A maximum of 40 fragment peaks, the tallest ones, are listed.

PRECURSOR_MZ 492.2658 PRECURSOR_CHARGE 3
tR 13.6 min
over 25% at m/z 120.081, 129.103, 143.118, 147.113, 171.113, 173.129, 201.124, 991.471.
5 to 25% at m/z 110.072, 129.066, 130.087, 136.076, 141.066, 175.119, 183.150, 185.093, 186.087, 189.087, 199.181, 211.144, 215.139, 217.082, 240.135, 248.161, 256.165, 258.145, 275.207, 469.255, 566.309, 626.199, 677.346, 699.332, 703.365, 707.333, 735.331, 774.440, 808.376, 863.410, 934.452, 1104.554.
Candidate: AVSLLGAGESDEAKK - 90%
Elemental formula: C62H107N17O24 | Monoisotopic mass: 1473.7675 Da | Matched intensity: 51% | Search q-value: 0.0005 | Observed mass: 1473.776 Da
Interpreted peaks: a2 143.118, y1-H2O 129.103, b2 171.113, y10 991.471, y1 147.113, y1-NH3 130.087, y8 863.410, b3-H2O 240.135, y6 677.346, b3 258.145, y11 1104.554, y9 934.452, y2 275.207, internal GAG 186.087

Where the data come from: The proteins had been digested by trypsin. Tandem mass spectra were obtained on Q Exactive.